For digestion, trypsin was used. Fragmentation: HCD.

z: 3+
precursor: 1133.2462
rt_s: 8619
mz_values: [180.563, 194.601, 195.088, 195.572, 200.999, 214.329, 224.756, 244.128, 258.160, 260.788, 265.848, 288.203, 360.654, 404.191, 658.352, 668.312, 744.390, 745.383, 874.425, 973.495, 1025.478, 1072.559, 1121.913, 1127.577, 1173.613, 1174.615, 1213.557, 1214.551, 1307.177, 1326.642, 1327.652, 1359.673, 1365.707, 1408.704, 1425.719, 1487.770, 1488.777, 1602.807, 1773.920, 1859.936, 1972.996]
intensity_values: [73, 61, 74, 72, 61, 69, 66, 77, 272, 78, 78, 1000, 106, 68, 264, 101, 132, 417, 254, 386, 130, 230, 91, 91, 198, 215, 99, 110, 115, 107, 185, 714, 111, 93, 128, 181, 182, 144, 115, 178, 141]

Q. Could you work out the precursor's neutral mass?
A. 3396.717 Da, which is the difference m/z − 1.00728 multiplied by 3.

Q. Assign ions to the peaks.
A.
y2	288.203
y13	1359.673
y7	745.383
y9	973.495
a2	258.160
y6	658.352
y8	874.425
y10	1072.559
y11 M+1	1174.615
y11	1173.613
y14 M+1	1488.777
y14	1487.770
y18	1859.936
y15	1602.807
y14++	744.390
b10	1025.478
b14	1425.719
y27++	1365.707
b12 M+1	1214.551
b13	1326.642
b6	668.312
b12	1213.557
precursor-NH3+++	1127.577
int. DK	244.128
int. GH	195.088

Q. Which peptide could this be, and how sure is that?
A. WVSTGHTQGASTIVLSGLDKGETVVESPSADLR - 0.99

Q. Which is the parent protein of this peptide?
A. Multidrug resistance protein MdtA-like C-terminal permuted SH3 domain-containing protein (CT2048, Q8KAV3), residues 119 to 151.